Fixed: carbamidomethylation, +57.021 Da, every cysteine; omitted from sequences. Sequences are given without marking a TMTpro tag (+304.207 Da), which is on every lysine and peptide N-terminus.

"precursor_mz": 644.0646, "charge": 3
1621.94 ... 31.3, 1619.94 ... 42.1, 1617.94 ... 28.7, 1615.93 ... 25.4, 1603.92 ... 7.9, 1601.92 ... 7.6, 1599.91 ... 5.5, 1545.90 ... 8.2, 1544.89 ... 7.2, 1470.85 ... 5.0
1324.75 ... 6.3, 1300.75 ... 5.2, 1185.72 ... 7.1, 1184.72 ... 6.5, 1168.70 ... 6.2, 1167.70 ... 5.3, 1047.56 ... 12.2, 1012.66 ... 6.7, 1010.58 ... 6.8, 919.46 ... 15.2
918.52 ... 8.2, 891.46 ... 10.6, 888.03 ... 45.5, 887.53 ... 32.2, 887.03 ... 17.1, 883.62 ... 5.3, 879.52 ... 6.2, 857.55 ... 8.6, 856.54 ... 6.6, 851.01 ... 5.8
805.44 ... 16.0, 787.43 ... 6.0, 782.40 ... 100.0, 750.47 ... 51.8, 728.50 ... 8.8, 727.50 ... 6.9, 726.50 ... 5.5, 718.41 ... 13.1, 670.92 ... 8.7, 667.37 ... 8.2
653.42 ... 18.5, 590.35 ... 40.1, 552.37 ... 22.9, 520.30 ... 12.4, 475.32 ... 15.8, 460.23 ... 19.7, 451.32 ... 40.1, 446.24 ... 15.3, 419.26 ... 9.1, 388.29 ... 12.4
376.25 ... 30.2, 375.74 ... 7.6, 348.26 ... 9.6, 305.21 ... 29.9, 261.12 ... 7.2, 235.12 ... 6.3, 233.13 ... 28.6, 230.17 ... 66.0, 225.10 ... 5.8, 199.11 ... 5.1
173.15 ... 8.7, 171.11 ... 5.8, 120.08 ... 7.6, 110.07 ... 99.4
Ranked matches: {"AVDQSIEKK": "99%"}
Elemental formula: C67[13C]21H151N15[15N]6O25 | Calculated monoisotopic mass: 1929.1717 Da | Intensity explained: 21% | Bonds covered: 8 of 8 | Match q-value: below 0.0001 | Source protein: Lysosome membrane protein 2 (SCARB2, Q14108) | Observed mass: 1929.172 Da
Ion assignments: 305.21 intact tag; 348.26 a1; 376.25 b1; 451.32 y1; 475.32 b2; 590.35 b3; 670.92 y6^2; 718.41 b4; 787.43 b5-H2O; 805.44 b5; 883.62 y2; 918.52 b6; 1012.66 y3; 1047.56 b7
Likely also present: NTFDHPYPTTK (3+), giving 520.30 b2; 552.37 y2; 653.42 y3; 667.37 b3; 750.47 y4; 782.40 b4; 919.46 b5; 1010.58 y6

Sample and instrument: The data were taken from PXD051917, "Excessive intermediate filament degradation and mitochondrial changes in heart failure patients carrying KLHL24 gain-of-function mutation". Organism of origin: Homo sapiens. Digestion: trypsin. The measurements used Orbitrap Exploris 480 as the mass spectrometer and HCD for fragmentation.